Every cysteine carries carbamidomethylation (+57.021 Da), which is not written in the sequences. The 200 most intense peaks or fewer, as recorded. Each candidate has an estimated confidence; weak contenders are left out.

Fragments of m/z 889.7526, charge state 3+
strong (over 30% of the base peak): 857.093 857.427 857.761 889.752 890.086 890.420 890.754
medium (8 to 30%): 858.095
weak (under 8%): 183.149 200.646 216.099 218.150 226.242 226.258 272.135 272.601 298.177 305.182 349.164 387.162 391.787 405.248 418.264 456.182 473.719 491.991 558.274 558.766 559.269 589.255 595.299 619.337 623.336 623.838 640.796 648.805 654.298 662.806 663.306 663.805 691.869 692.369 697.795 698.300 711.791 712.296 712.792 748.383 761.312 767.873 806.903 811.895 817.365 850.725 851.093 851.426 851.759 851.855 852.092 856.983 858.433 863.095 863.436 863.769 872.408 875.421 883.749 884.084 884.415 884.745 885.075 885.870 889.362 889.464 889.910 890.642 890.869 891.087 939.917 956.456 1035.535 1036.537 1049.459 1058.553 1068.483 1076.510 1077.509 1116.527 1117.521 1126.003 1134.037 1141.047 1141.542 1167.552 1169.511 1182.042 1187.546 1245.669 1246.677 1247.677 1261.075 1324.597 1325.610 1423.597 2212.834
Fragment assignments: 218.150 is y2, 272.135 is b2, 298.177 is int. PIS, 305.182 is y3, 387.162 is b3, 418.264 is y4, 456.182 is b4-H3PO4, 619.337 is y6, 623.336 is y12++, 623.838 is y12++ isotope, 662.806 is b11-H3PO4++, 663.306 is b11-H3PO4++ isotope, 663.805 is b11-H3PO4++ 2nd isotope, 691.869 is y13++, 692.369 is y13++ isotope, 711.791 is b11++, 712.296 is b11++ isotope, 712.792 is b11++ 2nd isotope, 748.383 is y7, 767.873 is b13-H3PO4++, 851.855 is b14-NH3++, 857.093 is p-H3PO4+++, 857.427 is p-H3PO4+++ isotope, 857.761 is p-H3PO4+++ 2nd isotope, 858.095 is p-H3PO4+++ 3rd isotope, 883.749 is p-H2O+++, 884.084 is p-H2O+++ isotope, 884.415 is p-H2O+++ 2nd isotope, 884.745 is p-H2O+++ 3rd isotope, 889.752 is p+++, 890.086 is p+++ isotope, 890.420 is p+++ 2nd isotope, 890.754 is p+++ 3rd isotope, 1035.535 is y10, 1036.537 is y10 isotope, 1068.483 is b18++, 1076.510 is b19-H3PO4++, 1141.047 is y20++, 1141.542 is y20++ isotope, 1182.042 is b20++, 1187.546 is b10-H3PO4, 1245.669 is y12, 1246.677 is y12 isotope, 1247.677 is y12 2nd isotope, 1261.075 is b22++, 1324.597 is b11-H3PO4, 1325.610 is b11-H3PO4 isotope
Possible sequences:
  RDDS(+79.97)FQKVNDHPISTVESNLSAK (0.99)
PTMs: phosphorylation on S4
Chemical formula: C109H176N33O43P
Monoisotopic mass: 2666.2337 Da
Mass error: +0.8 ppm
Explained intensity: 87%
Precursor neutral mass: 2666.236 Da

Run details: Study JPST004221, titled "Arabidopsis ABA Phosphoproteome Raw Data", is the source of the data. Sample origin: Arabidopsis thaliana. Experimental condition: strain: Col-0; genotype: wild type; material: shoot; treatment: abscisic acid (ABA); dose: 50 µM; time: 90 min; extract: phosphopeptide enrichment (HAMMOC). The sample was digested using trypsin. Which instrument and fragmentation? Q Exactive and HCD.